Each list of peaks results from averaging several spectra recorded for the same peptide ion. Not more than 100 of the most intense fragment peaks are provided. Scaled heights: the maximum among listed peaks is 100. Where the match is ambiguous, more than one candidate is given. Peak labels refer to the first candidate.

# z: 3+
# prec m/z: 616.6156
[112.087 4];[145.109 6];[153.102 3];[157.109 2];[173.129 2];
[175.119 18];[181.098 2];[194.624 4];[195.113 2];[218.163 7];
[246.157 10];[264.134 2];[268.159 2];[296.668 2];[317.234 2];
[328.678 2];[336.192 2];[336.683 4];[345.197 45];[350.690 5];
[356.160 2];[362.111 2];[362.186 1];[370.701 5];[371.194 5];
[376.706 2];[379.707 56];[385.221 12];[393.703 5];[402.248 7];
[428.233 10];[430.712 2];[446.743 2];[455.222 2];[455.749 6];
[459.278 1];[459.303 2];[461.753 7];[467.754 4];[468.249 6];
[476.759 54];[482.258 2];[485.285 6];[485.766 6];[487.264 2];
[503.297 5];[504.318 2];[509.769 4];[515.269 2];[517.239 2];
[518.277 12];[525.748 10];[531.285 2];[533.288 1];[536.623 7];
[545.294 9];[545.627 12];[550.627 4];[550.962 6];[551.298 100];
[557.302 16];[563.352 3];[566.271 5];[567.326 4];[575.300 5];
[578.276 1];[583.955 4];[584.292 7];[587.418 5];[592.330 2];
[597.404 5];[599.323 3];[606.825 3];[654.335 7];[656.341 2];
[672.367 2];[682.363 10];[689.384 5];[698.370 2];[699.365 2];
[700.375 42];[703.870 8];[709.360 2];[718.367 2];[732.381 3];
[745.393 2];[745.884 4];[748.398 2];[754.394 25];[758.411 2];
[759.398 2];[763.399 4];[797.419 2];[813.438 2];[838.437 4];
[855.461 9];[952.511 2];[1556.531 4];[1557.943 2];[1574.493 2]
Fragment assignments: {"y1+": 175.119, "y3++": 194.624, "y4++": 268.159, "y5+": 592.330, "y5++": 296.668, "y6+": 689.384, "y6++": 345.197, "y9++": 525.748, "b1+": 246.157, "b3+": 402.248, "b4+": 503.297, "y1-H2O+": 157.109, "y5-NH3+": 575.300, "y6-NH3++": 336.683, "y7-H3PO4+": 758.411, "y7-H3PO4++": 379.707, "y8-H3PO4+": 855.461, "y8-H3PO4++": 428.233, "y9-H3PO4+": 952.511, "y9-H3PO4++": 476.759, "y9-NH3++": 517.239, "b4-H2O+": 485.285, "b5-H2O+": 599.323, "b6-H3PO4+": 700.375, "b7-H3PO4+": 797.419, "a1+": 218.163, "a2+": 317.234, "prec-H3PO4+++": 583.955, "int(PP)": 195.113, "int(PPS(ph))": 362.111, "int(PGFGR)": 515.269, "immonium R-NH3": 112.087, "intact tag": 145.109, "prec-H3PO4+++ isotope": 584.292}
Candidate: (itraq4)-TVGTNT(ph)PPS(ph)PGFGRR
Confidence: 95%
Chemical formula: C70[13C]3H120N23[15N]O28P2
Matched intensity: 47%
Bond coverage: 9 of 14
Protein: Tensin-1 (Tns1, E9Q0S6)
Residues: 1338-1352

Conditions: Sample source (organism): Mus musculus. Note that fragmentation was by HCD.